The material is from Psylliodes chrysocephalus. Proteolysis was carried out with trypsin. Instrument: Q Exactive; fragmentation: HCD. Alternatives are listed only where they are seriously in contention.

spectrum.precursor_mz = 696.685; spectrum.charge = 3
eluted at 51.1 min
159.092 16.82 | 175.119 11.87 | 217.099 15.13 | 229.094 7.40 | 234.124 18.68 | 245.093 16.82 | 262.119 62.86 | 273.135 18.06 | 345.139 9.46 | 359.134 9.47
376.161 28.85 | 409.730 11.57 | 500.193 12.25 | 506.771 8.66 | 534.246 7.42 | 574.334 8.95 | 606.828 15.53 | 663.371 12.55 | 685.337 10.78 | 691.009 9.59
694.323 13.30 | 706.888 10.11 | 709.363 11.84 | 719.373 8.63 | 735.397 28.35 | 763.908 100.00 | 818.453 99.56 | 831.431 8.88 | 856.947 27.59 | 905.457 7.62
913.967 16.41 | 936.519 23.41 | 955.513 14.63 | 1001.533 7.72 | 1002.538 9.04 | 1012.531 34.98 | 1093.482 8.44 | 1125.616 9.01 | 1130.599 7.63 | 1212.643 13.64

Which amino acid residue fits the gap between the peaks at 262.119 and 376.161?
It works out to 114.042, which fits asparagine (N) (residue mass 114.043).

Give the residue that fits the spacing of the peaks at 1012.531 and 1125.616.
Gap 113.085: leucine or isoleucine (L/I), residue mass 113.084.

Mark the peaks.
y1 +R: 175.12
y6: 574.33
y8 +PF: 818.45
y8 2+: 409.73
y9 +H: 955.51
y10 +G: 1012.53
y10 2+: 506.77
y11 +I: 1125.62
y12 +S: 1212.64
y12 2+: 606.83
y13 2+ +L: 663.37
y14 2+ +S: 706.89
y15 2+ +G: 735.40
y16 2+ +G: 763.91
y17 2+ +W: 856.95
y18 2+ +N: 913.97
b2 +FN: 262.12
b3 +N: 376.16
y18-NH3 2+: 905.46
b2-NH3: 245.09
b3-NH3: 359.13
a2: 234.12
precursor-NH3 3+: 691.01
internal NN: 229.09
Imm-W: 159.09

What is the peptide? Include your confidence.
FNNWGGSLSIGHPFAATGVR (99%)

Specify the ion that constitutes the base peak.
Peak m/z 763.908 -> y16 2+: the last 16 residues (GGSLSIGHPFAATGVR), charge 2+.

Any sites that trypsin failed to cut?
Missed sites: 0.

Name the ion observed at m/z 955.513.
Peak at m/z 955.513, assigned y9: the last 9 residues (HPFAATGVR), charge 1+.